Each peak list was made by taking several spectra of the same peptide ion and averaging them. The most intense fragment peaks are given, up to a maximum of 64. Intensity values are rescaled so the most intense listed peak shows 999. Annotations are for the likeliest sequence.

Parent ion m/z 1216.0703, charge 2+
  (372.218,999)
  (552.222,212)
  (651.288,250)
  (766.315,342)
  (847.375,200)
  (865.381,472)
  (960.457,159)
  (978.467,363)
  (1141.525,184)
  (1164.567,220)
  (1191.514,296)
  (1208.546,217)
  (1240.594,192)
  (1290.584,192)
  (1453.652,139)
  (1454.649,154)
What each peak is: [(372.218, "y3 +PQK"), (1191.514, "y10"), (1290.584, "y11 +V"), (1453.652, "y12 +Y"), (552.222, "b5"), (651.288, "b6 +V"), (766.315, "b7 +D"), (865.381, "b8 +V"), (978.467, "b9 +L"), (1141.525, "b10 +Y"), (1240.594, "b11 +V"), (847.375, "b8-H2O"), (960.457, "b9-H2O"), (1454.649, "y12 13C")]
Matches:
#1 SSTFEVDVLYVDTC[Carbamidomethyl]DSQIPQK (high)
Elemental formula: C105H163N25O39S

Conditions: The sample was prepared from Zea mays. These are CID spectra.